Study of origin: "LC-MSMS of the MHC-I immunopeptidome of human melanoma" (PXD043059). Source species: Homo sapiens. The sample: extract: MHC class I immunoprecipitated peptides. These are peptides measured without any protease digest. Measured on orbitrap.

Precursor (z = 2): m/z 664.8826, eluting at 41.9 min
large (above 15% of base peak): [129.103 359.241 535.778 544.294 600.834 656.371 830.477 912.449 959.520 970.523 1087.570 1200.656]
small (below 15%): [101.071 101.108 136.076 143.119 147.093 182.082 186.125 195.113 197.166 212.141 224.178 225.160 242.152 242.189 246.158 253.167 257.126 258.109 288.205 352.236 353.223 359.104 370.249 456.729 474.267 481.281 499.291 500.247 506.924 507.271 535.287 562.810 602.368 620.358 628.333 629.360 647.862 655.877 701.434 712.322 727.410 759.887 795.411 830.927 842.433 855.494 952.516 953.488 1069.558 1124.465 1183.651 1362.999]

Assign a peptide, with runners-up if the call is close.
KLQEEVKDLRA, almost certain

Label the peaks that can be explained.
- imm Q, 101.071
- a1+, 101.108
- b2-H2O+, 224.178
- b2-NH3+, 225.160
- internal-LQ, 242.152
- b2+, 242.189
- y2+, 246.158
- internal-QE, 258.109
- b3-H2O+, 352.236
- b3-NH3+, 353.223
- y3+, 359.241
- b3+, 370.249
- y4+, 474.267
- b4-H2O+, 481.281
- b4+, 499.291
- y9-H2O++, 535.287
- y9-NH3++, 535.778
- y9++, 544.294
- y10++, 600.834
- y5+, 602.368
- b10++, 620.358
- b5+, 628.333
- precursor-H2O++, 655.877
- precursor-NH3++, 656.371
- y6+, 701.434
- b6+, 727.410
- y7+, 830.477
- b7+, 855.494
- b8-H2O+, 952.516
- b8-NH3+, 953.488
- y8+, 959.520
- b8+, 970.523
- y9-H2O+, 1069.558
- y9+, 1087.570
- y10-NH3+, 1183.651
- y10+, 1200.656

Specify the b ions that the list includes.
b2, b3, b4, b5, b6, b7, b8 and b10.

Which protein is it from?
Poly(A) polymerase alpha (PAPOLA, P51003), residues 138 to 148 (shared; other genes: 1).